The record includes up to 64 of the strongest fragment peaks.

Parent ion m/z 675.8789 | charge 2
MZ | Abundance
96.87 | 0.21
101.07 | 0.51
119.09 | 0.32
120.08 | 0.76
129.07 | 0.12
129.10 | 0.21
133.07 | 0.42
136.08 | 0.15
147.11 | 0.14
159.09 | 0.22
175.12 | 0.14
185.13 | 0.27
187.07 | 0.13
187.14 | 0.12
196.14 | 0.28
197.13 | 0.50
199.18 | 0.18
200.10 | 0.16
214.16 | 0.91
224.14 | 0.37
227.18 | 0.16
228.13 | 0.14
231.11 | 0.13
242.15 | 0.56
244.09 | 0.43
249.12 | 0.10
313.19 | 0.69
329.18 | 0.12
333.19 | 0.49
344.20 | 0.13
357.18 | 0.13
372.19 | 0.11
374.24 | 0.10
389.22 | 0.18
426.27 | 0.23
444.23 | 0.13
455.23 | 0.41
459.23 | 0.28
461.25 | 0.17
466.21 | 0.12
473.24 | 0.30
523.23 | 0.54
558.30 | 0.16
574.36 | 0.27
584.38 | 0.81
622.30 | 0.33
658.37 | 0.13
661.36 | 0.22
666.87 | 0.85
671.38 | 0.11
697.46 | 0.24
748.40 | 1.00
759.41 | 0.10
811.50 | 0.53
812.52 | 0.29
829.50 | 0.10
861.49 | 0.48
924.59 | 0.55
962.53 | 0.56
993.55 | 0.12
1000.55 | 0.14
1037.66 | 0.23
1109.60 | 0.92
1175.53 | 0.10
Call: QLFTLSSLQWK - 0.99
Formula: C64H99N15O17 | Theoretical neutral mass: 1349.7343 Da | Precursor mass error: +6.6 ppm | Matched intensity: 48% | Bonds covered: 8 of 10 | Species: Saccharomyces cerevisiae | Stretches of unproven order: Q1-L2, S7-L8
What each peak is:
748.40,y6
1109.60,y9
214.16,a2
666.87,precursor-H2O^2
120.08,Imm-F
962.53,y8
242.15,b2
101.07,a1
333.19,y2
861.49,y7
224.14,b2-H2O
473.24,b4-NH3
661.36,y5
159.09,Imm-W
129.10,y1-H2O
389.22,b3
461.25,y3
147.11,y1
1000.55,b9-H2O
231.11,int FT-H2O
444.23,y3-NH3
329.18,int SLQ
372.19,b3-NH3
249.12,int FT
759.41,b7-H2O

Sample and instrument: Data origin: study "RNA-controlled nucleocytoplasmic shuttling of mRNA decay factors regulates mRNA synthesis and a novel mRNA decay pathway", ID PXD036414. The biological source of the sample is Saccharomyces cerevisiae. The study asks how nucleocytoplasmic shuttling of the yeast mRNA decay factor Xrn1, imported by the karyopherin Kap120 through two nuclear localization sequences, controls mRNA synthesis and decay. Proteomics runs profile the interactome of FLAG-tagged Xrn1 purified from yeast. Recorded for this sample: treatment: anti-FLAG pull-down (bait Xrn1-FLAG); extract: SDS-PAGE in-gel tryptic digest. For digestion, trypsin was used. Instrument: Q Exactive; fragmentation: HCD.